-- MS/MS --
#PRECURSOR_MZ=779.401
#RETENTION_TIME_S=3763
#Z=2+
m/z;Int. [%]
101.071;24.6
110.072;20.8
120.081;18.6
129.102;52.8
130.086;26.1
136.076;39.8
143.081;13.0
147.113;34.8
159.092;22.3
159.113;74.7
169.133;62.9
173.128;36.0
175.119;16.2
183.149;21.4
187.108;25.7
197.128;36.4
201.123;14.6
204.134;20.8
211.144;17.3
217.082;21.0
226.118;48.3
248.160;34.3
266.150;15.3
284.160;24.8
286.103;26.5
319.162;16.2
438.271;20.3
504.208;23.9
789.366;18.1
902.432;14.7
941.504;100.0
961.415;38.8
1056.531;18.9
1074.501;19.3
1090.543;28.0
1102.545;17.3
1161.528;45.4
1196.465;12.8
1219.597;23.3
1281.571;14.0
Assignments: [(175.119, "y1 +R"), (941.504, "y8"), (1056.531, "y9 +D"), (1219.597, "y10 +Y"), (211.144, "b2 +LP"), (183.149, "a2"), (504.208, "int(PQYD)"), (101.071, "Q immonium"), (136.076, "Y immonium")]
Candidate sequences: {"LPQYDPELAENLR": "probable, 90%"}
Mods: none; Theoretical neutral mass: 1556.7835 Da; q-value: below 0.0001; Protein match: Nucleolar MIF4G domain-containing protein 1 homolog (CG9004, Q9W020); Residues: 557-569; Precursor neutral mass: 1556.787 Da

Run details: The analysed material came from Drosophila melanogaster. Protease for the digest: trypsin. Which instrument and fragmentation? Q Exactive and HCD.